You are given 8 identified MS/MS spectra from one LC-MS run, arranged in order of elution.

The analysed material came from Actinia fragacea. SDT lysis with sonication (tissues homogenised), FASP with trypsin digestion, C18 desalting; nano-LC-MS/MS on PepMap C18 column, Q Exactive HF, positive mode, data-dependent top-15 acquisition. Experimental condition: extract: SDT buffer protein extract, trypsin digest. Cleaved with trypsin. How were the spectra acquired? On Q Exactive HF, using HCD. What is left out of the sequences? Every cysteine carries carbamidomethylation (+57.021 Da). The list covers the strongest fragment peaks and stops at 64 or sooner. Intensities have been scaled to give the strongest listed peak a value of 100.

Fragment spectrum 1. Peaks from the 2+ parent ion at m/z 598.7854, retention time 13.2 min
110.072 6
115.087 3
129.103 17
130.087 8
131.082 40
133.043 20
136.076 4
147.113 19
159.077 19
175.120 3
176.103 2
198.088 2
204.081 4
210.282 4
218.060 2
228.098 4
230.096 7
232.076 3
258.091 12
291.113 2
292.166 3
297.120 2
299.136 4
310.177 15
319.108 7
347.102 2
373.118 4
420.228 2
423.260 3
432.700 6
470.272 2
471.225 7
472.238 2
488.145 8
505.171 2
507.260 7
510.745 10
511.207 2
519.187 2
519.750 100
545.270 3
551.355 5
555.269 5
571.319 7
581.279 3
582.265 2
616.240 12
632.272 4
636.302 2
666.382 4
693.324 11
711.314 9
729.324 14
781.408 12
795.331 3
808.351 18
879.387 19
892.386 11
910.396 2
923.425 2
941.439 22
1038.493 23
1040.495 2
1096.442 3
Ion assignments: {"147.11": "y1+ +K", "310.18": "y2+ +Y", "423.26": "y3+ +I", "551.36": "y4+ +K", "666.38": "y5+ +D", "781.41": "y6+ +D", "941.44": "y7+ +C", "471.23": "y7++", "1038.49": "y8+ +P", "519.75": "y8++", "555.27": "y9++ +A", "159.08": "b2+ +SA", "129.10": "y1-H2O+", "130.09": "y1-NH3+", "292.17": "y2-H2O+", "923.43": "y7-H2O+", "510.75": "y8-H2O++", "131.08": "a2+", "230.10": "PC-CO internal", "258.09": "PC internal", "373.12": "PCD internal", "472.24": "DDKI internal", "488.15": "PCDD internal", "519.19": "CDDK internal", "616.24": "PCDDK internal", "729.32": "PCDDKI internal", "133.04": "Imm-C(cam)", "136.08": "Imm-Y"}
Proposed peptide: SAPCDDKIYK
ID confidence: 99%
Precursor error: +1.6 ppm
Cleavages seen: 9 of 9
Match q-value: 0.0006
Precursor neutral mass: 1195.556 Da

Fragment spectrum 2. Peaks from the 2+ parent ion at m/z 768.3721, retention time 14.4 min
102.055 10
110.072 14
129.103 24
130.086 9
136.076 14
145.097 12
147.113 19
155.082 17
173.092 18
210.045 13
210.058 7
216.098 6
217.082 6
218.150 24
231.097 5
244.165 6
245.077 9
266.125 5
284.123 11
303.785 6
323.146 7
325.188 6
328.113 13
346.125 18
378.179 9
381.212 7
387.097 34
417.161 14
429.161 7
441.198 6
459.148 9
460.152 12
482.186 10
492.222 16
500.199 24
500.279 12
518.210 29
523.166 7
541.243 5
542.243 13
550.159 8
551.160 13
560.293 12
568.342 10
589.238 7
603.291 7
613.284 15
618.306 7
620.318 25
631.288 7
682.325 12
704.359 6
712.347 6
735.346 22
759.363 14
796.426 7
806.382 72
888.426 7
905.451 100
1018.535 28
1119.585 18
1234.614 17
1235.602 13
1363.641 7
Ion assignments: {"147.11": "y1+ +K", "218.15": "y2+ +A", "378.18": "y3+ +C", "492.22": "y4+ +N", "620.32": "y5+ +K", "735.35": "y6+ +D", "806.38": "y7+ +A", "905.45": "y8+ +V", "1018.54": "y9+ +I", "1119.59": "y10+ +T", "560.29": "y10++", "1234.61": "y11+ +D", "1363.64": "y12+ +E", "682.33": "y12++", "173.09": "b2+ +AT", "417.16": "b4+ +ED", "518.21": "b5+ +T", "631.29": "b6+ +I", "129.10": "y1-H2O+", "130.09": "y1-NH3+", "603.29": "y5-NH3+", "888.43": "y8-NH3+", "155.08": "b2-H2O+", "284.12": "b3-H2O+", "500.20": "b5-H2O+", "613.28": "b6-H2O+", "712.35": "b7-H2O+", "145.10": "a2+", "759.36": "p-H2O++", "217.08": "DT internal", "231.10": "TE internal", "245.08": "ED internal", "328.11": "TED-H2O internal", "346.13": "TED internal", "102.06": "Imm-E"}
Proposed peptide: ATEDTIVADKNCAK
ID confidence: 99%
Precursor error: -0.0 ppm
Cleavages seen: 12 of 13
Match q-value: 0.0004
From protein: Proteasome subunit beta (LOC116296187, A0A6P8I530)
Protein positions: 62-75
Precursor neutral mass: 1534.730 Da

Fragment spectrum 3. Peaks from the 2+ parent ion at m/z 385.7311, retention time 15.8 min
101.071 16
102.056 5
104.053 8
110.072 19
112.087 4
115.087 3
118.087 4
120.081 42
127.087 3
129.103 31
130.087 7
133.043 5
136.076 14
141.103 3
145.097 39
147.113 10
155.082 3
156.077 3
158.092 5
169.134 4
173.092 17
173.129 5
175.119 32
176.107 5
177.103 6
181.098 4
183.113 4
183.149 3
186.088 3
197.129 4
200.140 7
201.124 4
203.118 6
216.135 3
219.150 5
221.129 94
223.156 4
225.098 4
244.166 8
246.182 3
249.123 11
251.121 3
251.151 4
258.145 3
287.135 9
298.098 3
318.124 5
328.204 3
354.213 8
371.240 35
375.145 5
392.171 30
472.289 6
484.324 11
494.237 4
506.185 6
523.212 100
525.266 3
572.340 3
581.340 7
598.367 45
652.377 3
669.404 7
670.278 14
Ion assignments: {"175.12": "y1+ +R", "371.24": "y3+ +PV", "484.32": "y4+ +I", "598.37": "y5+ +N", "669.40": "y6+ +A", "173.09": "b2+ +TA", "287.14": "b3+ +N", "158.09": "y1-NH3+", "354.21": "y3-NH3+", "581.34": "y5-NH3+", "652.38": "y6-NH3+", "155.08": "b2-H2O+", "145.10": "a2+", "112.09": "Imm-R-NH3"}
Proposed peptide: TANIPVR
ID confidence: 99%
Precursor error: +3.9 ppm
Cleavages seen: 5 of 6
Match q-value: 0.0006
From protein: Bifunctional purine biosynthesis protein ATIC (LOC116304669, A0A6P8ITK9)
Protein positions: 47-53
Precursor neutral mass: 769.448 Da

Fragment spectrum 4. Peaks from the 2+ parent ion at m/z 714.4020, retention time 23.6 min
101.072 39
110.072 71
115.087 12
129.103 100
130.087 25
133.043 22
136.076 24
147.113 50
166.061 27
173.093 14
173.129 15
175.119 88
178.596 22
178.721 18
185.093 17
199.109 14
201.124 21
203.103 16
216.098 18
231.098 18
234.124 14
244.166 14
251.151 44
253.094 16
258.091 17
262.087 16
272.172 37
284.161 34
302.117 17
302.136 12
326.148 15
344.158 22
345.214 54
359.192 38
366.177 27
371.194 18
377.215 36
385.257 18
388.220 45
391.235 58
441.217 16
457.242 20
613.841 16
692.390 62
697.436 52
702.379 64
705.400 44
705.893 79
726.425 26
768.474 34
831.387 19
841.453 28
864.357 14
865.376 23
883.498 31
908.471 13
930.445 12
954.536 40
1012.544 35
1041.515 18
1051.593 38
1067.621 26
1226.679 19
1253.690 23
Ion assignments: {"175.12": "y1+ +R", "377.22": "y3+ +TT", "702.38": "y6+ +PVE", "216.10": "b2+ +NT", "344.16": "b3+ +Q", "457.24": "b4+ +L", "726.43": "b6+ +LR", "1051.59": "b9+ +PVE", "1253.69": "b11+ +TT", "841.45": "y7-NH3+", "954.54": "y8-NH3+", "1067.62": "y9-NH3+", "326.15": "b3-H2O+", "705.40": "p-H2O++", "705.89": "p-NH3++", "101.07": "Imm-Q"}
Proposed peptide: NTQLLRPVETTR
ID confidence: 99%
Precursor error: +0.2 ppm
Cleavages seen: 6 of 11
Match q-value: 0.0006
From protein: ADAM 17-like protease isoform X1 (LOC116292316, A0A6P8HGC5)
Protein positions: 690-701
Precursor neutral mass: 1426.789 Da

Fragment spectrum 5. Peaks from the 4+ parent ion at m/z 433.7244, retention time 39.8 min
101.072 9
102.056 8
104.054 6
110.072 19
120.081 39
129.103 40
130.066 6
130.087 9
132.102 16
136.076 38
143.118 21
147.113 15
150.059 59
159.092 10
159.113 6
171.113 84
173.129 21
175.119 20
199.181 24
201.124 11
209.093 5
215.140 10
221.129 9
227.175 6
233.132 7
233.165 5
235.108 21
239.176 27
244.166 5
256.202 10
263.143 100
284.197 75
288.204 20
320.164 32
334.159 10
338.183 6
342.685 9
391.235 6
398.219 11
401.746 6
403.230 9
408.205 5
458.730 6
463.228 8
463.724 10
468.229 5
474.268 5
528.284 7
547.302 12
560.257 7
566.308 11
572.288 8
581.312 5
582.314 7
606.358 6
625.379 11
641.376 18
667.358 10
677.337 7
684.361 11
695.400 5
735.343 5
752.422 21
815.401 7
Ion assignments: {"175.12": "y1+ +R", "288.20": "y2+ +L", "547.30": "y4+ +QM", "684.36": "y5+ +H", "342.69": "y5++", "815.40": "y6+ +M", "408.21": "y6++", "572.29": "y9++ +SLQ", "463.72": "y7-NH3++", "235.11": "a2+", "101.07": "Imm-Q", "104.05": "Imm-M", "110.07": "Imm-H", "120.08": "Imm-F"}
Proposed peptide: DFKPTSLQMHQMLR
ID confidence: 90%
Precursor error: +5.1 ppm
Cleavages seen: 6 of 13
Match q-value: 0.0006
From protein: Uncharacterized protein LOC116292464 (LOC116292464, A0A6P8HL40)
Protein positions: 41-54
Precursor neutral mass: 1730.868 Da

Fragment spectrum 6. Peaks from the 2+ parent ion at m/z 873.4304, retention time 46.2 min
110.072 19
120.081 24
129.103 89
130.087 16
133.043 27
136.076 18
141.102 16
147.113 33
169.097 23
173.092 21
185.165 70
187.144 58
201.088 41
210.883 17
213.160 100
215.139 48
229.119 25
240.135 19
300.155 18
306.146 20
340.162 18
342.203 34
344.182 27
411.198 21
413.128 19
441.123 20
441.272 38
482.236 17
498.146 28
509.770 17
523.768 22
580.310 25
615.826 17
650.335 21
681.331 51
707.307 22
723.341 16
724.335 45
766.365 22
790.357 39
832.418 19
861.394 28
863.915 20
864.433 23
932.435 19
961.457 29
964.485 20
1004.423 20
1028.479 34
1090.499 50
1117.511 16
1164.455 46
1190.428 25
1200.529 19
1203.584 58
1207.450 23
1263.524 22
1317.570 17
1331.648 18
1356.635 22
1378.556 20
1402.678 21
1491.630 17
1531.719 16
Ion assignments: {"147.11": "y1+ +K", "832.42": "y7+", "961.46": "y8+ +E", "1090.50": "y9+ +E", "1203.58": "y10+ +L", "1331.65": "y11+ +Q", "1402.68": "y12+ +A", "1531.72": "y13+ +E", "766.37": "y13++", "215.14": "b2+ +TL", "344.18": "b3+ +E", "129.10": "y1-H2O+", "130.09": "y1-NH3+", "187.14": "a2+", "864.43": "p-H2O++"}
Proposed peptide: TLEAQLEEAEERAEK
ID confidence: 99%
Precursor error: -1.0 ppm
Cleavages seen: 8 of 14
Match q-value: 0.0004
From protein: Tropomyosin-like (LOC116303629, A0A6P8IPS3)
Protein positions: 185-199
Precursor neutral mass: 1744.846 Da

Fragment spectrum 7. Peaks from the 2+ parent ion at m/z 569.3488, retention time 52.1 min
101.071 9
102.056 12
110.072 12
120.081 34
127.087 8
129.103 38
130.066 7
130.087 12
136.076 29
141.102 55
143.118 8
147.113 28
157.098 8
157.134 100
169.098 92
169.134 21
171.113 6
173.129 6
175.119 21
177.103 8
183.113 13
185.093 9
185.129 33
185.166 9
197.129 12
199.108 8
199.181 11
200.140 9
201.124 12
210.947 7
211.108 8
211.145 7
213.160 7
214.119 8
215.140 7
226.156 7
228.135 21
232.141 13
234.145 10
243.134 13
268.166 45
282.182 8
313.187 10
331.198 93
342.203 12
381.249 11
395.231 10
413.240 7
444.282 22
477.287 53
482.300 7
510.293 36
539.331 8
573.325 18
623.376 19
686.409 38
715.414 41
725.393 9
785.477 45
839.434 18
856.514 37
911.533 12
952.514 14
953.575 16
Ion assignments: {"147.11": "y1+ +K", "234.15": "y2+ +S", "331.20": "y3+ +P", "444.28": "y4+ +I", "573.33": "y5+ +E", "686.41": "y6+ +L", "785.48": "y7+ +V", "856.51": "y8+ +A", "953.58": "y9+ +P", "477.29": "y9++", "185.13": "b2+ +AI", "282.18": "b3+ +P", "129.10": "y1-H2O+", "130.09": "y1-NH3+", "313.19": "y3-H2O+", "157.13": "a2+", "268.17": "PAV internal", "342.20": "VLE internal", "381.25": "IPAV internal", "413.24": "AVLE internal", "510.29": "PAVLE internal", "623.38": "PAVLEI internal", "102.06": "Imm-E"}
Proposed peptide: AIPAVLEIPSK
ID confidence: 99%
Precursor error: +2.2 ppm
Cleavages seen: 9 of 10
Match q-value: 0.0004
From protein: V-type proton ATPase subunit F-like (LOC116299513, A0A6P8IA46)
Protein positions: 125-135
Precursor neutral mass: 1136.683 Da

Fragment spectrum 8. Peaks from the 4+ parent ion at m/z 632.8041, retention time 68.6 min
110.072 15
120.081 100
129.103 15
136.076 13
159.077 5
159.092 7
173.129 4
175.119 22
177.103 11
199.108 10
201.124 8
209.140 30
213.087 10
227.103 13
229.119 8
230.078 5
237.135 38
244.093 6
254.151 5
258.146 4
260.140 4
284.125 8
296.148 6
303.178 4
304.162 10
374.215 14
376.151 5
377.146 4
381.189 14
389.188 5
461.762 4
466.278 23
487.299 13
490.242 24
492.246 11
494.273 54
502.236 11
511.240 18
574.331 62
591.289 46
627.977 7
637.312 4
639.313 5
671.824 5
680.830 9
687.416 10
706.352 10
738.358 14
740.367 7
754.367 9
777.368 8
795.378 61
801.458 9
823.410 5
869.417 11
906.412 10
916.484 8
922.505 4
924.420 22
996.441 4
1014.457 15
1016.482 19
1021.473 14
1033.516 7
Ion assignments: {"175.12": "y1+ +R", "304.16": "y2+ +E", "490.24": "y3+ +W", "591.29": "y4+ +T", "296.15": "y4++", "738.36": "y5+ +F", "795.38": "y6+ +G", "924.42": "y7+ +E", "1021.47": "y8+ +P", "511.24": "y8++", "237.14": "b2+ +HV", "381.19": "b4+ +SG", "494.27": "b5+ +I", "706.35": "b7+ +PD", "869.42": "b8+ +Y", "1016.48": "b9+ +F", "637.31": "b11++ +KE", "680.83": "b12++ +S", "754.37": "b13++ +F", "777.37": "y6-H2O+", "389.19": "y6-H2O++", "906.41": "y7-H2O+", "502.24": "y8-H2O++", "671.82": "b12-H2O++", "209.14": "a2+", "466.28": "a5+", "199.11": "PE-CO internal", "213.09": "PD internal", "227.10": "PE internal", "258.15": "KE internal", "284.13": "PEG internal", "376.15": "PDY internal", "492.25": "FKES internal", "110.07": "Imm-H", "120.08": "Imm-F", "136.08": "Imm-Y", "159.09": "Imm-W"}
Proposed peptide: HVSGIPDYFKESFPEGFTWER
ID confidence: 99%
Precursor error: +2.6 ppm
Cleavages seen: 16 of 20
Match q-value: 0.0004
From protein: GFP-like non-fluorescent chromoprotein FP595 (LOC116287602, A0A6P8H3W9)
Protein positions: 72-92
Precursor neutral mass: 2527.187 Da